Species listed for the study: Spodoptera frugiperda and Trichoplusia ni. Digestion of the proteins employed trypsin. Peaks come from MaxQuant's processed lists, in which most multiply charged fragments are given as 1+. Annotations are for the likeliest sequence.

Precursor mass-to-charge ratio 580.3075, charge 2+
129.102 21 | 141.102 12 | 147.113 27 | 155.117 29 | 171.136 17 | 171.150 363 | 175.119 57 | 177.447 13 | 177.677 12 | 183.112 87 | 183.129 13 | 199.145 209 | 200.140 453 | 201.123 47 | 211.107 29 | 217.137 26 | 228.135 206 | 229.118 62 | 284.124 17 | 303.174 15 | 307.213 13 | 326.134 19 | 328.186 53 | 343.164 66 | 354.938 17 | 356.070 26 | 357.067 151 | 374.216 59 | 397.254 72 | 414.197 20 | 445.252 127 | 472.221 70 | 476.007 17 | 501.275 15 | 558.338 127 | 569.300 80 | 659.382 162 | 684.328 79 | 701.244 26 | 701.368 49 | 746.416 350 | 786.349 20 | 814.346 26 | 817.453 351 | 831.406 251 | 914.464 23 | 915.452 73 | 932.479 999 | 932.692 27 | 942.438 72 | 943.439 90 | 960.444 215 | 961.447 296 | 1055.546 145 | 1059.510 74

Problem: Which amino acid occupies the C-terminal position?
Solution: That is arginine (R).

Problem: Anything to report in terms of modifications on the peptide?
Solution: No modifications to list.

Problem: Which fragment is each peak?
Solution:
y1 175.119
y2 303.174
y3 374.216
y4 445.252
y5 558.338
y6 659.382
y7 746.416
y8 817.453
y9 932.479
b2 228.135
b3 343.164
b4 414.197
y9-H2O 914.464
y9-NH3 915.452
b2-NH3 211.107
b3-NH3 326.134
a2 200.140
internal LD-CO 201.123
internal LD 229.118

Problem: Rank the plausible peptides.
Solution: NLDASTLAAQR (0.99)

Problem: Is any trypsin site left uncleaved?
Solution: No missed cleavages.

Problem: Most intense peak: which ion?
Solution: m/z: 932.479 | Ion: y9 | Description: the last 9 residues (DASTLAAQR), charge 1+